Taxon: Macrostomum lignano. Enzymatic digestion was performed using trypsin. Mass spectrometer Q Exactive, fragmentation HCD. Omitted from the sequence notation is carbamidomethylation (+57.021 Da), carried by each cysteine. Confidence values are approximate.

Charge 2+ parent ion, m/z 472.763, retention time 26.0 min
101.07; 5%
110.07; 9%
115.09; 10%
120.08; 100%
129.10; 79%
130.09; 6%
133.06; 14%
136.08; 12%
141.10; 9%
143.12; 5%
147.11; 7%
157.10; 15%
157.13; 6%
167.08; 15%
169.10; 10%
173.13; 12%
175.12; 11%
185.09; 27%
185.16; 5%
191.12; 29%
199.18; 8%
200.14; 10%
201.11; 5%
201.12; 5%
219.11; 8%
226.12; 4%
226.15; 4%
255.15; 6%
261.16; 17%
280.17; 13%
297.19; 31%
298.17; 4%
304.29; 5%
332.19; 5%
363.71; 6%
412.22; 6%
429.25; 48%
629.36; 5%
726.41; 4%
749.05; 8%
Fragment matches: y(1) +N = 133.06 | y(2) +K = 261.16 | y(3) +A = 332.19 | y(4) +P = 429.25 | y(6) +SI = 629.36 | y(7) +P = 726.41 | y(7)^2+ = 363.71 | b(2) +FA = 219.11 | y(4)-NH3 = 412.22 | a(2) = 191.12 | int AP-CO = 141.10 | int PS-CO = 157.10 | int PS-H2O = 167.08 | int AP = 169.10 | int SI-CO = 173.13 | int PS = 185.09 | int AK = 200.14 | int SI = 201.12 | int PSI-H2O = 280.17 | int PAK = 297.19 | int PSI = 298.17 | immonium F = 120.08
Best candidate: FAPSIPAKN
P(correct): 99%
Chemical formula: C44H69N11O12 | Monoisotopic mass: 943.5127 Da | Matched intensity: 67% | Cleavages seen: 6 of 8 | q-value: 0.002 | Precursor neutral mass: 943.511 Da